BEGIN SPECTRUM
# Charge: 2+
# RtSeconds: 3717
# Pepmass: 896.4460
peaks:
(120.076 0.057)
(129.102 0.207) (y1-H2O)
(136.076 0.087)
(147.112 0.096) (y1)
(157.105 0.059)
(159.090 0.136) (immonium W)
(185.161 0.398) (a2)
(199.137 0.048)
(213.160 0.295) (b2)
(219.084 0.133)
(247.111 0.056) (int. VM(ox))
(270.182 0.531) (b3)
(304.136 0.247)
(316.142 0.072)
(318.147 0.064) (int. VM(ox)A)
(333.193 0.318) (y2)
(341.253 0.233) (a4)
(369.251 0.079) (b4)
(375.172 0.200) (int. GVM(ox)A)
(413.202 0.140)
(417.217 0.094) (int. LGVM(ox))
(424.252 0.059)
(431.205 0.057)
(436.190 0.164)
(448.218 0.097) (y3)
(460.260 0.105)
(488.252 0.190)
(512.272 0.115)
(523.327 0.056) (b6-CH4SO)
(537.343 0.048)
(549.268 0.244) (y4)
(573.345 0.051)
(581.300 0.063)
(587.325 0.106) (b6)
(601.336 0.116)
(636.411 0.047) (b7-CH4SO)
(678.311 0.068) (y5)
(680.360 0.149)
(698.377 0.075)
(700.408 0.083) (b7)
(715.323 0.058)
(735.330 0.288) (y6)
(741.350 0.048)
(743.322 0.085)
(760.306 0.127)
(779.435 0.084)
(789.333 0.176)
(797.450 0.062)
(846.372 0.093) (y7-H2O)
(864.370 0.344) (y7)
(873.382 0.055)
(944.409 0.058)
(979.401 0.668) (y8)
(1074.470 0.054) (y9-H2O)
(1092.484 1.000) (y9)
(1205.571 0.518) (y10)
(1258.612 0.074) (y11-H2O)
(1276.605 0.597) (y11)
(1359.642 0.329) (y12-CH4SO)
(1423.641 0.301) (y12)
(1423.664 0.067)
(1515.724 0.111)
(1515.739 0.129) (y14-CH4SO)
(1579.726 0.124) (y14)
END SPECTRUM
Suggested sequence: VLGVM(ox)ALLDEGETDWK
ID confidence: almost certain, 99%
PTMs: oxidation on M5
Formula: C79H126N18O27S
Monoisotopic mass: 1790.8761 Da
Matched intensity: 73%
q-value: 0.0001
Order not fixed by the main ion series: V1-L2

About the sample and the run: Protease: trypsin.